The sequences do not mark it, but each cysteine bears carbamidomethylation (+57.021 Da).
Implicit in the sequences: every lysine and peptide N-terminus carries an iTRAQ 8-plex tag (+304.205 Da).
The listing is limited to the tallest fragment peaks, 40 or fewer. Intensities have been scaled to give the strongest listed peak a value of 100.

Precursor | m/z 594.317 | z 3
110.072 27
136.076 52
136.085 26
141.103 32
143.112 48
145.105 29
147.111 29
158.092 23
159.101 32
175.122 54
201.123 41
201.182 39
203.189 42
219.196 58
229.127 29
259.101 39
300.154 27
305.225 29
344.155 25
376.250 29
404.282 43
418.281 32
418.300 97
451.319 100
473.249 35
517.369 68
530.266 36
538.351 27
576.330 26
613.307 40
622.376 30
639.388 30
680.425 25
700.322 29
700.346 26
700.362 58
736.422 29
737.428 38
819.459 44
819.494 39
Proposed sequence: IVYGSGSISGFFSR
Probability: 0.90
PTMs: only the fixed ones | Elemental formula: C75[13C]7H125N20[15N]O23 | Monoisotopic mass: 1779.9462 Da | Backbone bonds with an ion: 6 of 13 | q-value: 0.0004 | Observed mass: 1779.929 Da | Residues whose order the peaks leave open: G4-I8, G10-S13
Labelled peaks:
175.122	y1 +R
613.307	y5
700.346	y6 +S
418.300	b1 +I
517.369	b2 +V
680.425	b3 +Y
158.092	y1-NH3
136.076	imm Y

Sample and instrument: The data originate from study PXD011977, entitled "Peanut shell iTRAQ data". Taxonomy: Arachis hypogaea. Sample details: run type: fraction series; material: shell; extract: high-pH reversed-phase peptide fraction; itraq channels: mixed treatment conditions. Proteolysis: trypsin. MS used: TripleTOF 5600.